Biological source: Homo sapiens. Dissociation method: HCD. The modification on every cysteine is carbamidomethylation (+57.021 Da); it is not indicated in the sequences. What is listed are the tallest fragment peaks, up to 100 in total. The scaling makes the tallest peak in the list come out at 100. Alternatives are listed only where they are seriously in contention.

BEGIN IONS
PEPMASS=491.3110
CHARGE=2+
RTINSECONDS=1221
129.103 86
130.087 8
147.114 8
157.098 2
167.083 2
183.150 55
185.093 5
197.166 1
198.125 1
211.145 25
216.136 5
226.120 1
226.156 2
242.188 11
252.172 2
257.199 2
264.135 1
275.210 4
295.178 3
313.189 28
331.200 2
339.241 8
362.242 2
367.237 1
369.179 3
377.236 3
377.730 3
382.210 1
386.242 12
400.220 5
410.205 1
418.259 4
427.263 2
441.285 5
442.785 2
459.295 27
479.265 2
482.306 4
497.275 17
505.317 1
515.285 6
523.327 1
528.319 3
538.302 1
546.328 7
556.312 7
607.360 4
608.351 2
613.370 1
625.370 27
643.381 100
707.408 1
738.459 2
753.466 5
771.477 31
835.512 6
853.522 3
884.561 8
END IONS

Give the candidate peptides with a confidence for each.
PLKPSPSKK - 99%

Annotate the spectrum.
y1-H2O: 129.103
y1-NH3: 130.087
y1: 147.114
internal PS-CO: 157.098
internal PS-H2O: 167.083
a2: 183.150
internal PS: 185.093
internal SK-H2O: 198.125
b2: 211.145
internal SK: 216.136
internal KP: 226.156
internal LK: 242.188
y2-H2O: 257.199
y2: 275.210
y6-H2O²⁺: 313.189
b3: 339.241
y3: 362.242
internal PSPS: 369.179
y7-H2O²⁺: 377.236
y7-NH3²⁺: 377.730
y7²⁺: 386.242
internal SPSK: 400.220
b8²⁺: 418.259
y4-H2O: 441.285
y8²⁺: 442.785
y4: 459.295
parent-H2O²⁺: 482.306
internal PSPSK: 497.275
b5-H2O: 505.317
b5: 523.327
y5-H2O: 528.319
y5: 546.328
y6-H2O: 625.370
y6: 643.381
b7: 707.408
y7-H2O: 753.466
y7: 771.477
b8: 835.512
y8: 884.561